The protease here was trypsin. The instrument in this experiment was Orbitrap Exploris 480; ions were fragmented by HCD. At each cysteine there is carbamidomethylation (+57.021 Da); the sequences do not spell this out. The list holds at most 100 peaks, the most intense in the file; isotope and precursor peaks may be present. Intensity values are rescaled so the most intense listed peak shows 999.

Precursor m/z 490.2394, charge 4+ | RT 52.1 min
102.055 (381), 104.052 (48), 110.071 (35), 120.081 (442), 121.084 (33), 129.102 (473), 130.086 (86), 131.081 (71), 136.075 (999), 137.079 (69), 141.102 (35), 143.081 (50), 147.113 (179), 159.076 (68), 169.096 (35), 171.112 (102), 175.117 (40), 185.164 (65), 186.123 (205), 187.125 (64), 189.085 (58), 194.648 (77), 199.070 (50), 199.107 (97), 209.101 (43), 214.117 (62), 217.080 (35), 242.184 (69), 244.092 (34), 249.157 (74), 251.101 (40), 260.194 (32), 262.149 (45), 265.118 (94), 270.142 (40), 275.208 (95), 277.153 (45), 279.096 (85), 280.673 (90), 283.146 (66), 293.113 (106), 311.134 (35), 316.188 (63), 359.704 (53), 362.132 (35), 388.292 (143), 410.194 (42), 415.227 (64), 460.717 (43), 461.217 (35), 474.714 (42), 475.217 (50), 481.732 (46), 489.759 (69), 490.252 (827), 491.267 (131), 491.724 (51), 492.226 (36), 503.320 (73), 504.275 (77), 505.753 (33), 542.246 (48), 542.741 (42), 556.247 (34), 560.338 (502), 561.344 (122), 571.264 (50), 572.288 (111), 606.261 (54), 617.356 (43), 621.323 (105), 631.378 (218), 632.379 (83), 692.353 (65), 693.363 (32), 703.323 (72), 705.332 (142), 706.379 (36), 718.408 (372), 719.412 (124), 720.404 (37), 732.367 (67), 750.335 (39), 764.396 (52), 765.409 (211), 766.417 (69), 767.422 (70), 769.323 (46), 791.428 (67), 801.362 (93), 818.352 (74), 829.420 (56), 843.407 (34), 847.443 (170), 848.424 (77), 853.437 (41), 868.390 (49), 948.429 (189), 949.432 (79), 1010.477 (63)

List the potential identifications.
TPEKTDEFYESAGDLKK
Assignment confidence: 99%

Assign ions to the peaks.
136.075 = immonium Y, 560.338 = y_5, 129.102 = y_1-H2O, 120.081 = immonium F, 102.055 = immonium E, 718.408 = y_7, 631.378 = y_6, 948.429 = b_8, 147.113 = y_1, 847.443 = y_8, 388.292 = y_3, 719.412 = y_7 iso1, 561.344 = y_5 iso1, 293.113 = internal YE, 171.112 = a_2, 199.107 = b_2, 275.208 = y_2, 265.118 = internal YE-CO, 801.362 = b_7, 280.673 = y_5++, 130.086 = y_1-NH3, 632.379 = y_6 iso1, 949.432 = b_8 iso1, 194.648 = y_3++, 503.320 = y_4, 131.081 = internal SA-CO, 137.079 = immonium Y iso1, 242.184 = internal LK, 159.076 = internal SA, 415.227 = y_8-H2O++, 316.188 = y_6++, 189.085 = internal TD-CO, 359.704 = y_7++, 199.070 = internal TD-H2O, 475.217 = b_8++ iso1, 474.714 = b_8++, 270.142 = b_5-H2O++, 217.080 = internal TD, 244.092 = internal AGD, 556.247 = b_9++, 505.753 = y_9++, 121.084 = immonium F iso1